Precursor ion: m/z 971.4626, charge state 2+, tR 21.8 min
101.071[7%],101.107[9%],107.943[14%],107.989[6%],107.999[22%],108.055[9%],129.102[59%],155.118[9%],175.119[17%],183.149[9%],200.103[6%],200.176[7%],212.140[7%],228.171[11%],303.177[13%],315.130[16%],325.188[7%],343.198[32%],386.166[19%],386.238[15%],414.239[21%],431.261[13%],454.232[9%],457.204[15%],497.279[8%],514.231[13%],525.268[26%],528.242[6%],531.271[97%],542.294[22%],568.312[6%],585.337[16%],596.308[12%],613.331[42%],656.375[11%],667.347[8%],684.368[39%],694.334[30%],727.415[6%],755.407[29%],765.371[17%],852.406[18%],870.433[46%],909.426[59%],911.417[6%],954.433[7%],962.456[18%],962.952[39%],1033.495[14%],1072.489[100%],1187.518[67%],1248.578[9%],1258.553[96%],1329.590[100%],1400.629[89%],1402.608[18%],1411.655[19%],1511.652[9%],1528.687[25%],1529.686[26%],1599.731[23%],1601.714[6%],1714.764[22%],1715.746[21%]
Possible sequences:
1) KVDAQAAADYGSAYPMGAR, 99%
Modifications: none; Elemental formula: C83H128N24O28S; Theoretical neutral mass: 1940.9051 Da; Mass error: +2.9 ppm; Bond coverage: 15 of 18; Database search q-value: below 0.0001; Source protein: 8-amino-7-oxononanoate synthase (Celly_2722, F0RAH6); Taxon: Cellulophaga lytica
What each peak is: {"immonium Q": 101.071, "a1": 101.107, "y1": 175.119, "int. AQ": 200.103, "a2": 200.176, "b2": 228.171, "y3": 303.177, "int. DAQ": 315.130, "b3-H2O": 325.188, "b3": 343.198, "int. DAQA": 386.166, "a4": 386.238, "b4": 414.239, "b5-NH3": 525.268, "y5": 531.271, "b5": 542.294, "a6": 585.337, "b6-NH3": 596.308, "b6": 613.331, "a7": 656.375, "b7-NH3": 667.347, "b7": 684.368, "y6": 694.334, "a8": 727.415, "b8": 755.407, "y7": 765.371, "y8": 852.406, "b9": 870.433, "y9": 909.426, "prec-H2O++": 962.456, "prec-NH3++": 962.952, "b10": 1033.495, "y10": 1072.489, "y11": 1187.518, "b13": 1248.578, "y12": 1258.553, "y13": 1329.590, "y14": 1400.629, "b14": 1411.655, "y15-NH3": 1511.652, "y15": 1528.687, "y15 isotope": 1529.686, "y16": 1599.731, "y17": 1714.764}

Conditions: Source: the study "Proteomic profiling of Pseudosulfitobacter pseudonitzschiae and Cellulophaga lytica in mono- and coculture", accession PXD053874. The study covers Cellulophaga lytica and Pseudosulfitobacter pseudonitzschiae. Sample details: material: cells from agar colonies; medium: RMAR agar (1.2% agar). Digestion enzyme: trypsin. Instrument used: Orbitrap Exploris 480. Fragmentation used: HCD.